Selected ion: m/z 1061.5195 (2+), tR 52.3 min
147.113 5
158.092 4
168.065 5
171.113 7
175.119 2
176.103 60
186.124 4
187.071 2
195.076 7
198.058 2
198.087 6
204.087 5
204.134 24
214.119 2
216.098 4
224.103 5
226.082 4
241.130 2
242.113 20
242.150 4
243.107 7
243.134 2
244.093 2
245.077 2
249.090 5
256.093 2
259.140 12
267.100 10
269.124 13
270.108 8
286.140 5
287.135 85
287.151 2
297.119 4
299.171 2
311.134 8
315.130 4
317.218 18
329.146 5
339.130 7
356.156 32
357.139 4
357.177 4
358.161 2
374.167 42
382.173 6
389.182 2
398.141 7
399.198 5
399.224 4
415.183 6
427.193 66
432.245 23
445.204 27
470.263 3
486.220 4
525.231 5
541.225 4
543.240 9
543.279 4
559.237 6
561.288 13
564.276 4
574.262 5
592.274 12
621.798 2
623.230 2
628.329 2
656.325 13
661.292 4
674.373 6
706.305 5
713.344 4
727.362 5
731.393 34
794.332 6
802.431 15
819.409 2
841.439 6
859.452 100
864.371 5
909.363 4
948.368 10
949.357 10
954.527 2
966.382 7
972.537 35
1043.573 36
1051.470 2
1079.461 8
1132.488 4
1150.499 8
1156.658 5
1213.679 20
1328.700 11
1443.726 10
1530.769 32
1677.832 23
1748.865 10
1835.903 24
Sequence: (cam)-TQSAFSDDGLAIGAGLEDLGK - tentative, 60%; else other - tentative, 40%
What each peak is: 147.113 (y1), 171.113 (GL internal), 186.124 (y2-H2O), 198.087 (QS-H2O internal), 204.134 (y2), 216.098 (QS internal), 242.150 (GLA internal), 243.134 (LE internal), 245.077 (ED internal), 259.140 (a2), 269.124 (b2-H2O), 270.108 (b2-NH3), 286.140 (DGL internal), 287.135 (b2), 299.171 (IGAG internal), 317.218 (y3), 356.156 (b3-H2O), 357.139 (b3-NH3), 357.177 (DGLA internal), 358.161 (LED internal), 374.167 (b3), 415.183 (GLED internal), 427.193 (b4-H2O), 432.245 (y4), 445.204 (b4), 543.279 (y5-H2O), 561.288 (y5), 564.276 (a5), 574.262 (b5-H2O), 592.274 (b5), 661.292 (b6-H2O), 674.373 (y6), 731.393 (y7), 794.332 (b7), 802.431 (y8), 841.439 (y9-H2O), 859.452 (y9), 909.363 (b8), 948.368 (b9-H2O), 949.357 (b9-NH3), 954.527 (y10-H2O), 966.382 (b9), 972.537 (y10), 1043.573 (y11), 1051.470 (a10), 1079.461 (b10), 1132.488 (b11-H2O), 1150.499 (b11), 1156.658 (y12), 1213.679 (y13), 1328.700 (y14), 1443.726 (y15), 1530.769 (y16), 1677.832 (y17), 1748.865 (y18), 1835.903 (y19)

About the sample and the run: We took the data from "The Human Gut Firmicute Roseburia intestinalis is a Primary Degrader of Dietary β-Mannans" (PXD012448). Organism of origin: Roseburia intestinalis L1-82. Sample conditions: strain: L1-82; genome: PRJNA30005; medium: YCFA with 0.5% acetylated galactoglucomannan; time: mid-exponential phase. The protease used was trypsin. These are HCD spectra acquired on Q Exactive.